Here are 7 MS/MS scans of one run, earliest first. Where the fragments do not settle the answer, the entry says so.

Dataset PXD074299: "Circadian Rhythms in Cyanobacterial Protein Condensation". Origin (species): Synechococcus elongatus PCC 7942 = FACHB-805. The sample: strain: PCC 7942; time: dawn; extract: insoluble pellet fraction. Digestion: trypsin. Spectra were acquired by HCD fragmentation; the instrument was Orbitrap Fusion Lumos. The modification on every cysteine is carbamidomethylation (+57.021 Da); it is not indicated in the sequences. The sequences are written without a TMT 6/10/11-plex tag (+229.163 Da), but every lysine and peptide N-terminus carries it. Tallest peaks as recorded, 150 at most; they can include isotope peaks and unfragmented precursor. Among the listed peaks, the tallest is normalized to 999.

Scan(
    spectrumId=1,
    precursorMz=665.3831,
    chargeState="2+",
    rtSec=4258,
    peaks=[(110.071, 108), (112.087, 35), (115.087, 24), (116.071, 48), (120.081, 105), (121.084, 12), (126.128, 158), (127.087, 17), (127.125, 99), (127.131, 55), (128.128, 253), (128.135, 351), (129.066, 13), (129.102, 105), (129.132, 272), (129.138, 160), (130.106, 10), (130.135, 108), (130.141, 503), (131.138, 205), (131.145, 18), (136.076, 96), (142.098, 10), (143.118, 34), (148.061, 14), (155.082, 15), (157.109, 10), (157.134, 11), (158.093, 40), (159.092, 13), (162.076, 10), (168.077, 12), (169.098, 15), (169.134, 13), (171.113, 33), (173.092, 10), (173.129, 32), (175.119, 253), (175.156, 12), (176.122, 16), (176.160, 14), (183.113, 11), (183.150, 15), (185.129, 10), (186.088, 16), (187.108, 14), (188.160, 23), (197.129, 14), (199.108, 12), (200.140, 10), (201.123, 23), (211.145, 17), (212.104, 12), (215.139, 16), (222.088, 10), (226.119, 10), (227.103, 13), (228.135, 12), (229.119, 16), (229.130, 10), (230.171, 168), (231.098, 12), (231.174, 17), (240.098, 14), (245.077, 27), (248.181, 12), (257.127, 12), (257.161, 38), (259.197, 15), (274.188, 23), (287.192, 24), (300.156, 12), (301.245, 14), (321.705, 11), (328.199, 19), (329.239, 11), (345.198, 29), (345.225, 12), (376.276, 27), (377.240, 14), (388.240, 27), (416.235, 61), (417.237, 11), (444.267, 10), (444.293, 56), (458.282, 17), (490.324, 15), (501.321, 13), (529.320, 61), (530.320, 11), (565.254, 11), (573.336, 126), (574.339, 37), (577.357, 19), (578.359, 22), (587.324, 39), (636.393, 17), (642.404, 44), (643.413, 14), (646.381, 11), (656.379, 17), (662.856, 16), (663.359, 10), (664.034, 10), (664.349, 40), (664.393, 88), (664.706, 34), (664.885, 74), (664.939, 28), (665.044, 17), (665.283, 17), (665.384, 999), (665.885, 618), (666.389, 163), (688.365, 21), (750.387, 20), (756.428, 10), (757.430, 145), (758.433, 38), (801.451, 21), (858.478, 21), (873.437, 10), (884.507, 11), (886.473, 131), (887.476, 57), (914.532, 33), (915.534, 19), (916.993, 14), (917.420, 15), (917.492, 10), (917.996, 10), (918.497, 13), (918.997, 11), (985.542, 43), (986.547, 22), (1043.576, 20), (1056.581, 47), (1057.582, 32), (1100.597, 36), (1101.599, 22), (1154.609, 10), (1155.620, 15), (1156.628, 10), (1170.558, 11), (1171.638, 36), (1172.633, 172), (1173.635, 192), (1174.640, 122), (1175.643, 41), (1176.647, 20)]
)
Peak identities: 112.09 -> immonium R-NH3, 126.13 -> reporter ion, 127.13 -> reporter ion, 127.13 -> reporter ion, 128.13 -> reporter ion, 128.14 -> reporter ion, 129.13 -> reporter ion, 129.14 -> reporter ion, 130.14 -> reporter ion, 130.14 -> reporter ion, 131.14 -> reporter ion, 131.15 -> reporter ion, 157.11 -> y1-H2O, 158.09 -> y1-NH3, 175.12 -> y1, 176.12 -> y1 M+1, 230.17 -> intact tag, 231.17 -> intact tag M+1, 257.16 -> y2-NH3, 259.20 -> a1, 274.19 -> y2, 287.19 -> b1, 300.16 -> int. Q(deam)VA, 328.20 -> y3-NH3, 345.23 -> y3, 388.24 -> a2, 416.24 -> b2, 417.24 -> b2 M+1, 444.29 -> y4, 501.32 -> a3, 529.32 -> b3, 530.32 -> b3 M+1, 573.34 -> y5, 574.34 -> y5 M+1, 642.40 -> b4, 643.41 -> b4 M+1, 656.38 -> precursor-H2O++, 665.38 -> precursor++, 665.89 -> precursor++ M+1, 666.39 -> precursor++ M+2, 688.37 -> y6, 757.43 -> b5, 758.43 -> b5 M+1, 801.45 -> y7, 858.48 -> a6, 886.47 -> b6, 887.48 -> b6 M+1, 914.53 -> y8, 915.53 -> y8 M+1, 985.54 -> b7, 986.55 -> b7 M+1, 1043.58 -> y9, 1056.58 -> b8, 1057.58 -> b8 M+1
Interpretation: GELIDQ(deam)VAVR (confidence 0.99)
PTMs: deamidation on Q6
Formula: C55[13C]4H101N14[15N]O19
Mass error: +1.0 ppm
Species: Synechococcus elongatus
Residues whose order the peaks leave open: none

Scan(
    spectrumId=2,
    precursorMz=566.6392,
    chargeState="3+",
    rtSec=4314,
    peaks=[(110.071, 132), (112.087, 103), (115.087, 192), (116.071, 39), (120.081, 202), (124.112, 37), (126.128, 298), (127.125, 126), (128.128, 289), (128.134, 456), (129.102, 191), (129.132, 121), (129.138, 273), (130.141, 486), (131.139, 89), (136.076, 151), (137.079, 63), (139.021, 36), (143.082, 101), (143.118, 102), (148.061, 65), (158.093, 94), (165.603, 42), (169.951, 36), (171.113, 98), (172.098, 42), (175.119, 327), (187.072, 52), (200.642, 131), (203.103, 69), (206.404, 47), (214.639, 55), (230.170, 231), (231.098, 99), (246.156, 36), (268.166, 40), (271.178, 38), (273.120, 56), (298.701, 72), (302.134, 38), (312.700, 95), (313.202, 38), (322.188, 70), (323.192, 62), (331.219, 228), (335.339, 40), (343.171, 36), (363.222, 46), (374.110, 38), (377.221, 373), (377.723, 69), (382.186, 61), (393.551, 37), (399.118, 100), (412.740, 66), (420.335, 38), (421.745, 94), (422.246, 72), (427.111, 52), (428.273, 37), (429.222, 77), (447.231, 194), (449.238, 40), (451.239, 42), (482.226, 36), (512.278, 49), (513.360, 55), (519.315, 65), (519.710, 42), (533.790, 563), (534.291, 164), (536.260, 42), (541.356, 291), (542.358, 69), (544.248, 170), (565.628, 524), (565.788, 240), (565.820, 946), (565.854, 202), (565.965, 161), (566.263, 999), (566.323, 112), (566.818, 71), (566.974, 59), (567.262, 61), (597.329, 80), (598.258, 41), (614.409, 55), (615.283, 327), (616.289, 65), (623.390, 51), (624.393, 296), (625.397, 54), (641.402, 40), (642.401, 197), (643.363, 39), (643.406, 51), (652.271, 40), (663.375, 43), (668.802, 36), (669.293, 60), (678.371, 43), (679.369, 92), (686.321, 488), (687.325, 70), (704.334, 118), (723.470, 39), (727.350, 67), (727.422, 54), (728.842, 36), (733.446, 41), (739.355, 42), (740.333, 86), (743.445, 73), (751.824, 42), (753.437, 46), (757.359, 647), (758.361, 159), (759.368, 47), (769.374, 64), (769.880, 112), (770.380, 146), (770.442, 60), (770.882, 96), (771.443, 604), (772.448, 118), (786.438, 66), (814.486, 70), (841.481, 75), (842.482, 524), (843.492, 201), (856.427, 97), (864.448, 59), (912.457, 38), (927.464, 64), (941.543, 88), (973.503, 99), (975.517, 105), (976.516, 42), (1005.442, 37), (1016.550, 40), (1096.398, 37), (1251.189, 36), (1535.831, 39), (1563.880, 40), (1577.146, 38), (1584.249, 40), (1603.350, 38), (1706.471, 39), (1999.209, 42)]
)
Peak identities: 112.09 -> immonium R-NH3, 115.09 -> int. AA-CO, 126.13 -> reporter ion, 127.13 -> reporter ion, 128.13 -> reporter ion, 128.13 -> reporter ion, 129.13 -> reporter ion, 129.14 -> reporter ion, 130.14 -> reporter ion, 131.14 -> reporter ion, 143.08 -> int. AA, 143.12 -> int. AV-CO, 158.09 -> y1-NH3, 171.11 -> int. AV, 175.12 -> y1, 203.10 -> int. TE-CO, 230.17 -> intact tag, 231.10 -> int. TE, 273.12 -> int. SQG, 302.13 -> int. TEA, 331.22 -> b1, 343.17 -> y3-NH3, 428.27 -> b2, 429.22 -> y4-H2O, 447.23 -> y4, 512.28 -> int. PLTEA, 513.36 -> a3, 541.36 -> b3, 542.36 -> b3 M+1, 544.25 -> y5, 598.26 -> y6-NH3, 614.41 -> a4, 615.28 -> y6, 616.29 -> y6 M+1, 624.39 -> b4-H2O, 625.40 -> b4-H2O M+1, 642.40 -> b4, 643.41 -> b4 M+1, 669.29 -> y7-NH3, 686.32 -> y7, 687.33 -> y7 M+1, 739.36 -> y8-H2O, 740.33 -> y8-NH3, 743.45 -> a5, 753.44 -> b5-H2O, 757.36 -> y8, 758.36 -> y8 M+1, 759.37 -> y8 M+2, 771.44 -> b5, 772.45 -> b5 M+1, 814.49 -> a6, 842.48 -> b6, 843.49 -> b6 M+1, 856.43 -> y9, 927.46 -> y10, 941.54 -> b7
Interpretation: TPLTEAVAAAD(-h2o)SQGR (confidence 0.85) / none of these (confidence 0.15)
PTMs: dehydration on D11
Formula: C69[13C]4H121N20[15N]O25
Mass error: +0.6 ppm
Residues whose order the peaks leave open: S12-G14

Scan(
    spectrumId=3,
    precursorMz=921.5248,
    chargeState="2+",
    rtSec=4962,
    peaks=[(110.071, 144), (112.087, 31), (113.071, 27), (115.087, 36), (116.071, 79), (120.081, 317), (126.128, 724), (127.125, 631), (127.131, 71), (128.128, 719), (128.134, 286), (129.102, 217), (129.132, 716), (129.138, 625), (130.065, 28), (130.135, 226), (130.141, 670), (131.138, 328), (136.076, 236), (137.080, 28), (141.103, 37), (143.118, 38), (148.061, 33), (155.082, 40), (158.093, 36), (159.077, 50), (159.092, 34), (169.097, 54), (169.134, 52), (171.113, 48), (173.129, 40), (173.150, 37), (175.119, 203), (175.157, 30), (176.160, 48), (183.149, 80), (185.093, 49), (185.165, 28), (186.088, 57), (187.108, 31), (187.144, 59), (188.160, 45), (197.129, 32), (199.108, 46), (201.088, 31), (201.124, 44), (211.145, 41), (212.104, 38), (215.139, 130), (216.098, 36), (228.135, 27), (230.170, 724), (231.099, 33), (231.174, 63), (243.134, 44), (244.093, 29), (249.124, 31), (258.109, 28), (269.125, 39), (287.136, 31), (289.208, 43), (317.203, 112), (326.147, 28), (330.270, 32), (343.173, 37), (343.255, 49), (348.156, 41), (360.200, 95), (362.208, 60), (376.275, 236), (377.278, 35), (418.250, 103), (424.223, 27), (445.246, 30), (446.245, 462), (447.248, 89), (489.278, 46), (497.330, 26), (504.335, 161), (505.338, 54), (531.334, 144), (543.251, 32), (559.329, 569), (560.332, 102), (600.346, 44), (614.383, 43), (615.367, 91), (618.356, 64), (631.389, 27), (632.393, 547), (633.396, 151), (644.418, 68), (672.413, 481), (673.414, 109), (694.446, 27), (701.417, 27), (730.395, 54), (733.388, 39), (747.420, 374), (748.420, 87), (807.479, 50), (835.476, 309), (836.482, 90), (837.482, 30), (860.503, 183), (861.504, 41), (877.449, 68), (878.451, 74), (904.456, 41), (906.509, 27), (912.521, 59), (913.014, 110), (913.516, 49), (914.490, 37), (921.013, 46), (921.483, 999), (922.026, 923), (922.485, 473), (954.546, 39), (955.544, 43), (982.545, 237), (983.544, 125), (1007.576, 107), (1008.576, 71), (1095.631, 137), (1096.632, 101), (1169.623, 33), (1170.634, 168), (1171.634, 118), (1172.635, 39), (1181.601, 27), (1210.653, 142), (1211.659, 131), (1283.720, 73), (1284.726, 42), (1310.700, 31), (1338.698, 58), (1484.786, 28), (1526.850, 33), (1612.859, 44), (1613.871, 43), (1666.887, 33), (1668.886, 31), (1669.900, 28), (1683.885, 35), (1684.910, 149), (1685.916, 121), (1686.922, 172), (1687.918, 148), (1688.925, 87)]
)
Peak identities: 120.08 -> immonium F, 126.13 -> reporter ion, 127.13 -> reporter ion, 127.13 -> reporter ion, 128.13 -> reporter ion, 128.13 -> reporter ion, 129.13 -> reporter ion, 129.14 -> reporter ion, 130.14 -> reporter ion, 130.14 -> reporter ion, 131.14 -> reporter ion, 136.08 -> immonium Y, 137.08 -> immonium Y M+1, 215.14 -> int. EI-CO, 216.10 -> int. N(deam)Q-CO, 230.17 -> intact tag, 231.17 -> intact tag M+1, 243.13 -> int. EI, 244.09 -> int. N(deam)Q, 289.21 -> a1, 317.20 -> b1, 376.28 -> y1, 377.28 -> y1 M+1, 418.25 -> a2, 424.22 -> int. IYF, 446.25 -> b2, 447.25 -> b2 M+1, 504.34 -> y2, 505.34 -> y2 M+1, 531.33 -> a3, 559.33 -> b3, 560.33 -> b3 M+1, 614.38 -> y3-H2O, 615.37 -> y3-NH3, 632.39 -> y3, 633.40 -> y3 M+1, 644.42 -> a4, 672.41 -> b4, 673.41 -> b4 M+1, 730.40 -> y4-NH3, 747.42 -> y4, 748.42 -> y4 M+1, 807.48 -> a5, 835.48 -> b5, 836.48 -> b5 M+1, 837.48 -> b5 M+2, 860.50 -> y5, 861.50 -> y5 M+1, 912.52 -> precursor-H2O++, 913.01 -> precursor-NH3++, 913.52 -> precursor-NH3++ M+1, 954.55 -> a6, 955.54 -> a6 M+1, 982.55 -> b6, 983.54 -> b6 M+1, 1007.58 -> y6, 1008.58 -> y6 M+1, 1095.63 -> b7, 1096.63 -> b7 M+1, 1170.63 -> y7, 1171.63 -> y7 M+1, 1172.64 -> y7 M+2, 1210.65 -> b8, 1211.66 -> b8 M+1, 1283.72 -> y8, 1284.73 -> y8 M+1
Interpretation: SEIIYFLN(deam)QQK (confidence 0.99)
PTMs: deamidation on N8
Formula: C80[13C]8H138N16[15N]2O24
Mass error: +0.5 ppm
Species: Synechococcus elongatus
Residues whose order the peaks leave open: none

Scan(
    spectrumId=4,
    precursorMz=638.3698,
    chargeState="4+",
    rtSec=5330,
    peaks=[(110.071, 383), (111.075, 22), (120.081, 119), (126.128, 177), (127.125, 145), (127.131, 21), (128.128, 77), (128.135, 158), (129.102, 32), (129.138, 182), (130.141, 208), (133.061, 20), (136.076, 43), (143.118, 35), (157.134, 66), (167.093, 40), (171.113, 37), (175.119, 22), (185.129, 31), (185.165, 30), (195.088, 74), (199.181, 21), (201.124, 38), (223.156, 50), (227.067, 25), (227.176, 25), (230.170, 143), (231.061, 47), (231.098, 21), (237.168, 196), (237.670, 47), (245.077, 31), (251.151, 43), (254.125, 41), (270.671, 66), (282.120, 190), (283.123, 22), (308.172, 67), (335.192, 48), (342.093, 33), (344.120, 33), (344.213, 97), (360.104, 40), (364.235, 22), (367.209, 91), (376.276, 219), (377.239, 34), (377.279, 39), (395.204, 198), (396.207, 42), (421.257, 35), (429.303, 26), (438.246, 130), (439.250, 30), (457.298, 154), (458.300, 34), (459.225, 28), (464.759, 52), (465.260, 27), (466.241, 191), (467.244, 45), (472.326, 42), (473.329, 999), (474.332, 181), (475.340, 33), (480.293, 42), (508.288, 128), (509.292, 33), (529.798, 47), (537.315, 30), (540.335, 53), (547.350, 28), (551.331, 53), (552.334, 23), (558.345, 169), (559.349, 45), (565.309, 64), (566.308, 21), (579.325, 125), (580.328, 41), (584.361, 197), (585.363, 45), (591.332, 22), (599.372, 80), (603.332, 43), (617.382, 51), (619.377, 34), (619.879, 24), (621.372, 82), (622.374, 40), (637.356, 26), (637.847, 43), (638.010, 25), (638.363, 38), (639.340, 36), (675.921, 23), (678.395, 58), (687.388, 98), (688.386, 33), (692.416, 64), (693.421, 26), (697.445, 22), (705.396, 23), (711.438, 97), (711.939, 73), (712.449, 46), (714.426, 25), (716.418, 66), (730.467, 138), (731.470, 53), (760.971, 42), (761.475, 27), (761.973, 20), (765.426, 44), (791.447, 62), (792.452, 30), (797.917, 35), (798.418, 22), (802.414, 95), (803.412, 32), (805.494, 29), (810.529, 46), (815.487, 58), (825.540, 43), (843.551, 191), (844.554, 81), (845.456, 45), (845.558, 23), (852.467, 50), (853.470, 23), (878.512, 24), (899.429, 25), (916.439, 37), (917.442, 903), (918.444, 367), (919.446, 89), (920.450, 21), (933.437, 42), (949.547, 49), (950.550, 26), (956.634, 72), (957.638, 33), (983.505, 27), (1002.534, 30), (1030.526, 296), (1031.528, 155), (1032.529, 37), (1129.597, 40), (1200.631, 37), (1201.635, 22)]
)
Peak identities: none
Interpretation: unknown

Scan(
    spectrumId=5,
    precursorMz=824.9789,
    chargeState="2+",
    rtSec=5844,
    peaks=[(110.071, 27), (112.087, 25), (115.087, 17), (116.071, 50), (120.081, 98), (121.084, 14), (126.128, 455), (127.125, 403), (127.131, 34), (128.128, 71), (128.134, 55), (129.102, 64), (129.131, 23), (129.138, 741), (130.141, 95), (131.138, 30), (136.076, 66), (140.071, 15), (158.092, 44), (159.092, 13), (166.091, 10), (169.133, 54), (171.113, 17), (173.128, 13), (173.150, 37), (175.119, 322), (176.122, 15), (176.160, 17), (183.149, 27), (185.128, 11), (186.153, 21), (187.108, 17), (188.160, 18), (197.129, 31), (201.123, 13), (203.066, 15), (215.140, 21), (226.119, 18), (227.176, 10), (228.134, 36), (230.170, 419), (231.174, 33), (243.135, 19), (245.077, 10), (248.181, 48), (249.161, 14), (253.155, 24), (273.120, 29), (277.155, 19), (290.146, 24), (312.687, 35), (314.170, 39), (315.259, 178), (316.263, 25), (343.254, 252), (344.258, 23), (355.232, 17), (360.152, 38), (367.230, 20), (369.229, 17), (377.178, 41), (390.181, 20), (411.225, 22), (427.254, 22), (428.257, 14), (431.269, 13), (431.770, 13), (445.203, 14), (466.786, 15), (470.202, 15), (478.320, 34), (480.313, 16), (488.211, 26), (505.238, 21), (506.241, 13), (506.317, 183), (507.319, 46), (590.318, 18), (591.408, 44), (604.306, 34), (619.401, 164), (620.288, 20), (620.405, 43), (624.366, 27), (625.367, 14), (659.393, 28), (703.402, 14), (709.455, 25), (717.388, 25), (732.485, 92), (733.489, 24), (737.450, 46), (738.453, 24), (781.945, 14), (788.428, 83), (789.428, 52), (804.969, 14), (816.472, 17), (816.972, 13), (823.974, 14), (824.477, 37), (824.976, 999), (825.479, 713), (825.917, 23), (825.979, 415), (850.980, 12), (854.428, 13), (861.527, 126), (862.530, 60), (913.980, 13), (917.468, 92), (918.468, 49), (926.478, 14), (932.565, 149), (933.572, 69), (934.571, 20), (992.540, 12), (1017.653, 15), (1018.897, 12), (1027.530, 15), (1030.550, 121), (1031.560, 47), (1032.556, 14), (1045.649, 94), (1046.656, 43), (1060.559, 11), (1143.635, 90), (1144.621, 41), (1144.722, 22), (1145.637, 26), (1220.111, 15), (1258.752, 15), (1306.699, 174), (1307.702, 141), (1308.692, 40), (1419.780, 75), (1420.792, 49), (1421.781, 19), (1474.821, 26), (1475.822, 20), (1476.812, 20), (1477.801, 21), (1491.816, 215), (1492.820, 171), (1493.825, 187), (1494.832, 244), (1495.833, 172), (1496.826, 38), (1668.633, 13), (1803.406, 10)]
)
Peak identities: 112.09 -> immonium R-NH3, 126.13 -> reporter ion, 127.13 -> reporter ion, 127.13 -> reporter ion, 128.13 -> reporter ion, 128.13 -> reporter ion, 129.13 -> reporter ion, 129.14 -> reporter ion, 130.14 -> reporter ion, 131.14 -> reporter ion, 136.08 -> immonium Y, 158.09 -> y1-NH3, 175.12 -> y1, 176.12 -> y1 M+1, 185.13 -> int. AI, 203.07 -> int. SD, 215.14 -> int. LE-CO, 227.18 -> int. LL, 228.13 -> int. VQ, 230.17 -> intact tag, 231.17 -> intact tag M+1, 243.14 -> int. LE, 249.16 -> int. YL-CO, 273.12 -> y2-NH3, 277.16 -> int. YL, 290.15 -> y2, 314.17 -> int. LEA, 315.26 -> a1, 316.26 -> a1 M+1, 343.25 -> b1, 344.26 -> b1 M+1, 360.15 -> y3-NH3, 377.18 -> y3, 427.25 -> int. LLEA, 428.26 -> int. LLEA M+1, 478.32 -> a2, 488.21 -> y4-NH3, 505.24 -> y4, 506.24 -> y4 M+1, 506.32 -> b2, 507.32 -> b2 M+1, 591.41 -> a3, 604.31 -> y5, 619.40 -> b3, 620.41 -> b3 M+1, 717.39 -> y6, 732.49 -> b4, 733.49 -> b4 M+1, 788.43 -> y7, 789.43 -> y7 M+1, 824.98 -> precursor++, 825.48 -> precursor++ M+1, 825.98 -> precursor++ M+2, 861.53 -> b5, 862.53 -> b5 M+1, 917.47 -> y8, 918.47 -> y8 M+1, 932.57 -> b6, 933.57 -> b6 M+1, 934.57 -> b6 M+2, 1017.65 -> a7, 1030.55 -> y9, 1031.56 -> y9 M+1, 1032.56 -> y9 M+2, 1045.65 -> b7, 1046.66 -> b7 M+1, 1143.64 -> y10, 1144.62 -> y10 M+1, 1144.72 -> b8, 1145.64 -> y10 M+2, 1306.70 -> y11, 1307.70 -> y11 M+1, 1308.69 -> y11 M+2, 1474.82 -> b11, 1475.82 -> b11 M+1, 1476.81 -> b11 M+2, 1477.80 -> b11 M+3
Interpretation: LYLLEAIVQSDR (confidence 0.99)
PTMs: only the fixed ones
Formula: C72[13C]4H126N17[15N]O22
Mass error: +2.1 ppm
Species: Synechococcus elongatus
Residues whose order the peaks leave open: none

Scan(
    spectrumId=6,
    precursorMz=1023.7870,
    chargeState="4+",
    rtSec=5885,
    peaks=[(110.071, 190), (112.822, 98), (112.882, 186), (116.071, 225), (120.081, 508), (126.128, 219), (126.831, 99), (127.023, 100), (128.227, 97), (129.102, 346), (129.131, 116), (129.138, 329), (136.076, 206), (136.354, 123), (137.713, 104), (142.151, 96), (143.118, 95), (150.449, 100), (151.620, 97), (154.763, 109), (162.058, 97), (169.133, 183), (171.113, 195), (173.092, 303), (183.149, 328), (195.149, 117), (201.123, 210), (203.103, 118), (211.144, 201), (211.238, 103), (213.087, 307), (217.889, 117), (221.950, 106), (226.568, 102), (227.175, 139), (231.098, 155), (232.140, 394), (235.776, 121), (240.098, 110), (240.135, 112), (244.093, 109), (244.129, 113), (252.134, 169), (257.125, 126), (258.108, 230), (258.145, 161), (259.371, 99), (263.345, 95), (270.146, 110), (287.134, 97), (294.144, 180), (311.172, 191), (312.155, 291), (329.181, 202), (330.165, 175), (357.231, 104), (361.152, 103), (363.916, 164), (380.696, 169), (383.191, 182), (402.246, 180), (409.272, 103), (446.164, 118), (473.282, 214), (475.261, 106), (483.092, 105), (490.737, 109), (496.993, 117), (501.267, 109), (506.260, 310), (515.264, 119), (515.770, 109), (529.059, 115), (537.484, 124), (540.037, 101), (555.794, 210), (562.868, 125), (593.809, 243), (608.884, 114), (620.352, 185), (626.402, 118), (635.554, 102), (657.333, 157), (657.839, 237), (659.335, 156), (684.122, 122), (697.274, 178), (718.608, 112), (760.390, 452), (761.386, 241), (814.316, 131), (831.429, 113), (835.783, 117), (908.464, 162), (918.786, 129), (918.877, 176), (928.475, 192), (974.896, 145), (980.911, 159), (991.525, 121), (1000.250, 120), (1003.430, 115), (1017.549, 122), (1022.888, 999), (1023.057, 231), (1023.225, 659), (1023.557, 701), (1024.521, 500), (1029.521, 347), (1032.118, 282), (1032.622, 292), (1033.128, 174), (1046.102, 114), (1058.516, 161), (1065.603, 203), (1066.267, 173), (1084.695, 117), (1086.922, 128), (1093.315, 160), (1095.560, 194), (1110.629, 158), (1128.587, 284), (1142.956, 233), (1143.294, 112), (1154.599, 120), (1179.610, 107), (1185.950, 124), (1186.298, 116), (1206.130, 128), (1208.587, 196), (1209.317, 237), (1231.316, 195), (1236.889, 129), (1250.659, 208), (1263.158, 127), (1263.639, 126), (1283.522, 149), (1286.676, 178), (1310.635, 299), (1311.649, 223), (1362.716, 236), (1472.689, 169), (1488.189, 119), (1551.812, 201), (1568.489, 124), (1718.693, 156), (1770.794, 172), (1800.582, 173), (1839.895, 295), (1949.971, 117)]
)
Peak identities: 120.08 -> immonium F, 126.13 -> reporter ion, 129.13 -> reporter ion, 129.14 -> reporter ion, 232.14 -> y2, 402.25 -> y4, 473.28 -> y5, 620.35 -> y6, 659.34 -> b4, 760.39 -> b5, 761.39 -> b5 M+1, 928.48 -> b7, 1029.52 -> b8, 1095.56 -> y10, 1128.59 -> b9, 1310.64 -> y12, 1311.65 -> y12 M+1, 1551.81 -> y14
Interpretation: AM(ox)PNTPATVGAGVTAIAAGQQVTADQLSQAQEFFAAVGR via the M+2 peak (confidence 0.75) / AMP(ox)NTPATVGAGVTAIAAGQQVTADQLSQAQEFFAAVGR via the M+2 peak (confidence 0.10) / none of these (confidence 0.15)

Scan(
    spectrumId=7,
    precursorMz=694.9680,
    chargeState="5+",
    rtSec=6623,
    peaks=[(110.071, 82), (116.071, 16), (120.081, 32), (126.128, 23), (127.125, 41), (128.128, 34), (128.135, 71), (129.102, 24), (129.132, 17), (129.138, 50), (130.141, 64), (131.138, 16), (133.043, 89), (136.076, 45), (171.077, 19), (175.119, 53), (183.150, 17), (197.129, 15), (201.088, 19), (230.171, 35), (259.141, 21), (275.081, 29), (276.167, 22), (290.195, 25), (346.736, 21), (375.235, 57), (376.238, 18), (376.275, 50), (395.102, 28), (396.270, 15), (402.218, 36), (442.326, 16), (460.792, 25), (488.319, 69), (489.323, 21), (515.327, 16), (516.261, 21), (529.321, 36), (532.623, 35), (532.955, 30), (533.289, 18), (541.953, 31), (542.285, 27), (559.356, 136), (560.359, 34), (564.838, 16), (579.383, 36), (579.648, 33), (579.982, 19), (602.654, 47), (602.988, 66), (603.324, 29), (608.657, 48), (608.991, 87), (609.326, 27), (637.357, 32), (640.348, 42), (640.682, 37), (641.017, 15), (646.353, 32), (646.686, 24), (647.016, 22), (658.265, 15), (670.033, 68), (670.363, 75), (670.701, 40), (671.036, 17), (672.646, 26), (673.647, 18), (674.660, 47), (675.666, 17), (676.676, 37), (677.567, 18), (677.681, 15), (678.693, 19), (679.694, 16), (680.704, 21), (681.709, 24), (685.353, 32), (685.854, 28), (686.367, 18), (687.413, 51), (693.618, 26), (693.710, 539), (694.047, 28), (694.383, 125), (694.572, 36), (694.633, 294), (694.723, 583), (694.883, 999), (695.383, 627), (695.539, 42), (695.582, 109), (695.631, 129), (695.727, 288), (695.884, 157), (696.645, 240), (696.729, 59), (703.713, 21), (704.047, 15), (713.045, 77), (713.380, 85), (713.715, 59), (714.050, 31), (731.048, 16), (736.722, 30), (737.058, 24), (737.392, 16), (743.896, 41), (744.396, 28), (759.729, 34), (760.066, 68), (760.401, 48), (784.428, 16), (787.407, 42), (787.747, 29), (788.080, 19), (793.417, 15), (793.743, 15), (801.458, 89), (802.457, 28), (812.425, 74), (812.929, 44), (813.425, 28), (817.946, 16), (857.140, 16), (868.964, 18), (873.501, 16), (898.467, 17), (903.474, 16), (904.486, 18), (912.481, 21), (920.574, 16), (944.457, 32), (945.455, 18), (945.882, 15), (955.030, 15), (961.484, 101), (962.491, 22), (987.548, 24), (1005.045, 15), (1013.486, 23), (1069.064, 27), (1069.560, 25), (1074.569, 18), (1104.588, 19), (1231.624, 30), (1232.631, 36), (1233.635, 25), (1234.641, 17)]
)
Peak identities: 110.07 -> immonium H, 126.13 -> reporter ion, 127.13 -> reporter ion, 128.13 -> reporter ion, 128.14 -> reporter ion, 129.13 -> reporter ion, 129.14 -> reporter ion, 130.14 -> reporter ion, 131.14 -> reporter ion, 133.04 -> immonium C(cam), 175.12 -> y1, 201.09 -> int. AE, 230.17 -> intact tag, 259.14 -> y2-NH3, 275.08 -> int. CN, 276.17 -> y2, 290.20 -> b3++, 346.74 -> b4++, 375.24 -> y3, 376.24 -> y3 M+1, 396.27 -> b5++, 442.33 -> b2, 460.79 -> b6++, 488.32 -> y4, 489.32 -> y4 M+1, 529.32 -> b7++, 541.95 -> b12+++, 542.29 -> b12+++ M+1, 559.36 -> y5, 560.36 -> y5 M+1, 564.84 -> b8++, 579.38 -> b3, 579.65 -> b13+++, 579.98 -> b13+++ M+1, 608.66 -> b14+++, 608.99 -> b14+++ M+1, 609.33 -> b14+++ M+2, 646.35 -> b15+++, 646.69 -> b15+++ M+1, 647.02 -> b15+++ M+2, 670.03 -> b16+++, 670.36 -> b16+++ M+1, 670.70 -> b16+++ M+2, 671.04 -> b16+++ M+3, 687.41 -> y6, 713.05 -> b17+++, 713.38 -> b17+++ M+1, 713.72 -> b17+++ M+2, 714.05 -> b17+++ M+3, 736.72 -> b18+++, 737.06 -> b18+++ M+1, 737.39 -> b18+++ M+2, 743.90 -> b11++, 744.40 -> b11++ M+1, 784.43 -> y7-NH3, 801.46 -> y7, 802.46 -> y7 M+1, 812.43 -> b12++, 812.93 -> b12++ M+1, 813.43 -> b12++ M+2, 868.96 -> b13++, 903.47 -> b14-H2O++, 912.48 -> b14++, 920.57 -> b6, 944.46 -> y8-NH3, 945.46 -> y8-NH3 M+1, 961.48 -> y8, 962.49 -> y8 M+1, 1069.06 -> b17++, 1069.56 -> b17++ M+1, 1074.57 -> y9, 1104.59 -> b18++
Interpretation: VIHLVEHAENDHLSLAEASTLCNQAIVTR via the M+1 peak (confidence 0.99)
PTMs: only the fixed ones
Formula: C146[13C]4H246N43[15N]O48S
Species: Synechococcus elongatus
Residues whose order the peaks leave open: V1-I2, E9-D11, S19-T20